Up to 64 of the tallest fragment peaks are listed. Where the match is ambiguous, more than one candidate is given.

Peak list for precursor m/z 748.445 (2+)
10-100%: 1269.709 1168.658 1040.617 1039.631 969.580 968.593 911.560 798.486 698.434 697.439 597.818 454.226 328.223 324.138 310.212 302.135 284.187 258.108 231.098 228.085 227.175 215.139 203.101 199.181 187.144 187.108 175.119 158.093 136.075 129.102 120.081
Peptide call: LLTEAGLTPLQAIR
Assignment confidence: confident
Next best: none in contention
Chemical formula: C67H118N18O20 | Calculated monoisotopic mass: 1494.8770 Da | Share of listed intensity explained: 70% | Bond coverage: 8 of 13 | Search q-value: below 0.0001 | Species: Myxococcus xanthus | Order not fixed by the main ion series: P9-I13
Assignments: 158.093 (y1-NH3) | 175.119 (y1) | 187.144 (internal-LT-CO) | 199.181 (a2) | 203.101 (internal-TE-CO) | 215.139 (internal-LT) | 227.175 (b2) | 231.098 (internal-TE) | 258.108 (internal-EAG) | 302.135 (internal-TEA) | 310.212 (b3-H2O) | 328.223 (b3) | 697.439 (y6) | 798.486 (y7) | 911.560 (y8) | 968.593 (y9) | 1039.631 (y10) | 1168.658 (y11) | 1269.709 (y12)

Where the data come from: The sample derives from Myxococcus xanthus DK 1622. The enzyme used for digestion was trypsin. The data come from Q Exactive.